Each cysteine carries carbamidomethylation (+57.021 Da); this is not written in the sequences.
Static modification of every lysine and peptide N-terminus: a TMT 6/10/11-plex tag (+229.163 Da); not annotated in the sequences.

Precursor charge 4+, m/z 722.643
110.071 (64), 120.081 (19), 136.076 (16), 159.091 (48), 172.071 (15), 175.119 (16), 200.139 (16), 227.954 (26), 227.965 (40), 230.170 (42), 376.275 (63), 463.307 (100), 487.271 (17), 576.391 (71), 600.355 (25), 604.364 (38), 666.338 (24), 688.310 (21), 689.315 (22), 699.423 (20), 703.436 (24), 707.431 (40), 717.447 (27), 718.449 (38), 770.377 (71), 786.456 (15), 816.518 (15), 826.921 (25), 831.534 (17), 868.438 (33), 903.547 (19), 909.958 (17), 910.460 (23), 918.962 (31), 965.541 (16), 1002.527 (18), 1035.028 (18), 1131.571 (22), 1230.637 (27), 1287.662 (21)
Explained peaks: y1 = 376.275; y2 = 463.307; y3 = 576.391; y4 = 707.431; b2 = 487.271; b3 = 600.355; b4 = 699.423; b5 = 786.456; b7 = 1002.527; b8 = 1131.571; b9 = 1230.637; b10 = 1287.662; b12 2+ = 770.377; b13 2+ = 826.921; b14-H2O 2+ = 868.438; b15-H2O 2+ = 918.962; imm. H = 110.071; intact tag = 230.170
Proposed peptides:
  EQIVSTDEVGHDLTTVNLMLSK: confident
Molecular formula: C119[13C]8H213N29[15N]2O42S
Calculated mass: 2886.5414 Da
Matched intensity: 58%
Cleavages seen: 14 of 21
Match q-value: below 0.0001
Taxon: Drosophila melanogaster
Measured neutral mass: 2886.543 Da

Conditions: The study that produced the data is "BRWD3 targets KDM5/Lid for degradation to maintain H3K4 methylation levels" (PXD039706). Source organism: Drosophila melanogaster. Recorded for this sample: material: embryos; time: 18-24 h after egg laying; extract: anti-HA immunoprecipitation; mixed conditions: BRWD3-HA IP and Oregon-R control IP, 3 replicates each. Cleavage enzyme: trypsin. MS2 spectra: HCD, acquired on Orbitrap Fusion.